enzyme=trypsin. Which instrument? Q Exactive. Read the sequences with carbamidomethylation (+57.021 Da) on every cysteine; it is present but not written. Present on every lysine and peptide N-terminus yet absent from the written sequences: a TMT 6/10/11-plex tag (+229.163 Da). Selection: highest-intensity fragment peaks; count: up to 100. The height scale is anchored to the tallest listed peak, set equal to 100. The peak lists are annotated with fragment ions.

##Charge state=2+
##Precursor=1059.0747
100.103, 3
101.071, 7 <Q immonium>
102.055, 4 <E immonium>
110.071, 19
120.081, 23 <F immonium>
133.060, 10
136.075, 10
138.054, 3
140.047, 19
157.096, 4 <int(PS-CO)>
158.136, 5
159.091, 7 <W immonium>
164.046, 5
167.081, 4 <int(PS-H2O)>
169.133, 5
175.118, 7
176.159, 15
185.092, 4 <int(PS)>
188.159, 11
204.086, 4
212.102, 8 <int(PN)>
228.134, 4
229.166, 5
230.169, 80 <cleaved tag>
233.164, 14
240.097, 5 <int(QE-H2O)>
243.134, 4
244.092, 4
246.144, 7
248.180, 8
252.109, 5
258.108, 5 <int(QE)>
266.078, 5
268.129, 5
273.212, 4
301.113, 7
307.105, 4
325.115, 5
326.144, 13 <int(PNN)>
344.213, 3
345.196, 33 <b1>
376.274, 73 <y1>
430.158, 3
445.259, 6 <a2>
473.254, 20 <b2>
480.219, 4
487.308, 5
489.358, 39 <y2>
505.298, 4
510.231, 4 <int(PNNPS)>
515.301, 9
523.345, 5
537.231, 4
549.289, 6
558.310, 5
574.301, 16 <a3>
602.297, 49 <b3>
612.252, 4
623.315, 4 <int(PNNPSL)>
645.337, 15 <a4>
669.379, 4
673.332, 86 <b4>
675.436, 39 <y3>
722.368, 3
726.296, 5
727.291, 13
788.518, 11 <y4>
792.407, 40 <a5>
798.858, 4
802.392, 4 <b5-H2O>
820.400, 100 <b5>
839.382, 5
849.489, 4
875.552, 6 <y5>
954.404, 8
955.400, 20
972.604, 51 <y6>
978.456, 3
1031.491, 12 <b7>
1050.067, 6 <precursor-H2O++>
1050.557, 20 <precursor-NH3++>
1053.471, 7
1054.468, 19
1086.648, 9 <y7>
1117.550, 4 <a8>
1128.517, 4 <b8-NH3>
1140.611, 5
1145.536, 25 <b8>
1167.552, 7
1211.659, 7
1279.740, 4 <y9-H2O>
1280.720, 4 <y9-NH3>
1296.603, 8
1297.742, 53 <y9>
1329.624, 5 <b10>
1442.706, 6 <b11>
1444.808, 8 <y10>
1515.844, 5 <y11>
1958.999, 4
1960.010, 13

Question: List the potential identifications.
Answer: DQEAFPNNPSLWLK
Confidence: firm

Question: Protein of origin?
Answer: Transmembrane protein 214 (NEMVEDRAFT_v1g244785, A7SEU8), residues 124 to 137.